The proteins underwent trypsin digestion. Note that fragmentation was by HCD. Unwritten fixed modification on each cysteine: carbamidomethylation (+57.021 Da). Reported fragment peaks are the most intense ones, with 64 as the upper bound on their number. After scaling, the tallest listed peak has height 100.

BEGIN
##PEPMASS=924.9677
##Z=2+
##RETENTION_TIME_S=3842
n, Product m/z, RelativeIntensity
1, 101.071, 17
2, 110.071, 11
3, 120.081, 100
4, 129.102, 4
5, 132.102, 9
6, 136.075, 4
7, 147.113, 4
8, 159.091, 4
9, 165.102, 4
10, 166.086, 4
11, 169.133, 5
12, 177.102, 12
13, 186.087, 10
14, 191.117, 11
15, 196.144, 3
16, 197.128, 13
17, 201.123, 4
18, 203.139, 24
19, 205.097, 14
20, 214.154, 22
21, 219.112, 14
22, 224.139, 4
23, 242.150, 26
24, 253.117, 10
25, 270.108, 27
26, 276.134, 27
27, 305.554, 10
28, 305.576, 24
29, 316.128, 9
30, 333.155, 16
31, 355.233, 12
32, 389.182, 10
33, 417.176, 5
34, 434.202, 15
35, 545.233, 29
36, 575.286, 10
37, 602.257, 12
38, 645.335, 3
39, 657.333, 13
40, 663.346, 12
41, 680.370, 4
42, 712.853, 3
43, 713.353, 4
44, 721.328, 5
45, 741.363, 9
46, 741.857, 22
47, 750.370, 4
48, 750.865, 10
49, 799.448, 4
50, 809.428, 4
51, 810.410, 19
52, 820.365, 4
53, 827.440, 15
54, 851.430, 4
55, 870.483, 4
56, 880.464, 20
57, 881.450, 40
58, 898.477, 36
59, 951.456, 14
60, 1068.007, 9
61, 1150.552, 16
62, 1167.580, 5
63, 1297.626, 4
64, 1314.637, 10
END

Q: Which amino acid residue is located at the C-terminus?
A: L/I (leucine or isoleucine).

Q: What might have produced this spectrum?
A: QLISTHFAPGDFQGFAL (0.99)

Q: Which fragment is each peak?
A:
101.071 a1
110.071 H immonium
120.081 F immonium
132.102 y1
177.102 internal GF-CO
186.087 internal QG
191.117 internal FA-CO
201.123 internal IS
203.139 y2
205.097 internal GF
214.154 a2
219.112 internal FA
224.139 b2-H2O
242.150 b2
270.108 internal PGD
276.134 internal FQ
333.155 internal FQG
355.233 b3
417.176 internal PGDF
545.233 internal PGDFQ
575.286 b11-H2O++
602.257 internal PGDFQG
663.346 b6-NH3
680.370 b6
712.853 b13-H2O++
713.353 b13-H2O++ iso1
741.363 b14-H2O++
741.857 b14-NH3++
750.370 b14++
799.448 a7
809.428 b7-H2O
810.410 b7-NH3
827.440 b7
870.483 a8
880.464 b8-H2O
881.450 b8-NH3
898.477 b8
951.456 y9
1150.552 b11-NH3
1167.580 b11
1297.626 b12-NH3
1314.637 b12

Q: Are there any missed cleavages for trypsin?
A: Missed sites: 0.

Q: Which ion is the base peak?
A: The peak at m/z 120.081 comes from F immonium, that is, the immonium ion of phenylalanine.

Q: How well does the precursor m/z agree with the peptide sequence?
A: The deviation from the calculated m/z of 924.9676 is +0.1 ppm.